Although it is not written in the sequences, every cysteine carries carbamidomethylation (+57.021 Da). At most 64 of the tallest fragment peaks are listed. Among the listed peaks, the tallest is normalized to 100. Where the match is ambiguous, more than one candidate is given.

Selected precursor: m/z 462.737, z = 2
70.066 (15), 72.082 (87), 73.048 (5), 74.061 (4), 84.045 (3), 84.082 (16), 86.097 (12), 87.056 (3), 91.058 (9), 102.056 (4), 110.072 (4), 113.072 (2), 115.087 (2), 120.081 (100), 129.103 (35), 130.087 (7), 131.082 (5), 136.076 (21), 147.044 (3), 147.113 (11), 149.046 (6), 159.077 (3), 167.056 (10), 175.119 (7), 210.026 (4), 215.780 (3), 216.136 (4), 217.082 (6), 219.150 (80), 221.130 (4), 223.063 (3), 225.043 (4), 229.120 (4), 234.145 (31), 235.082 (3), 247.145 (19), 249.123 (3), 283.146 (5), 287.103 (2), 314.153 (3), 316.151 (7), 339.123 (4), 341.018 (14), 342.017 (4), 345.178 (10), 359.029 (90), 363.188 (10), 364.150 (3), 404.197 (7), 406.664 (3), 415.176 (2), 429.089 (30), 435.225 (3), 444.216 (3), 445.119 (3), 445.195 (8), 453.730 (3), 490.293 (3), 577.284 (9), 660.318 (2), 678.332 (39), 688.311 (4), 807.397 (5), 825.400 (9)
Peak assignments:
immonium V	72.082
immonium T	74.061
immonium E-H2O	84.045
immonium K-NH3	84.082
immonium E	102.056
immonium F	120.081
y_1-H2O+	129.103
y_1-NH3+	130.087
y_1+	147.113
y_2-H2O+	216.136
int. TD	217.082
a_2+	219.150
int. FT-CO	221.130
int. VE	229.120
y_2+	234.145
b_2+	247.145
int. FT	249.123
int. TDV	316.151
y_3-H2O+	345.178
y_3+	363.188
int. FTD	364.150
y_7-H2O++	404.197
int. TDVE	445.195
parent-H2O++	453.730
y_5+	577.284
y_6-H2O+	660.318
y_6+	678.332
y_7-H2O+	807.397
y_7+	825.400
Candidate: VFTDVESK (0.99)
PTMs: none | Chemical formula: C41H65N9O15 | Monoisotopic mass: 923.4600 Da | Matched intensity: 64% | Species: Ectocarpus siliculosus | Measured neutral mass: 923.459 Da | Order taken from the database: D4-V5

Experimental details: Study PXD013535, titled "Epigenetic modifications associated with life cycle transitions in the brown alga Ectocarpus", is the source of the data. This sample is of Ectocarpus siliculosus origin. Conditions of this sample: strain: Ec32; material: histones from isolated nuclei; extract: acid-extracted histones, SDS-PAGE gel band, protease digest. The peptides come from proteins digested with trypsin. Acquired on Q Exactive HF-X with HCD.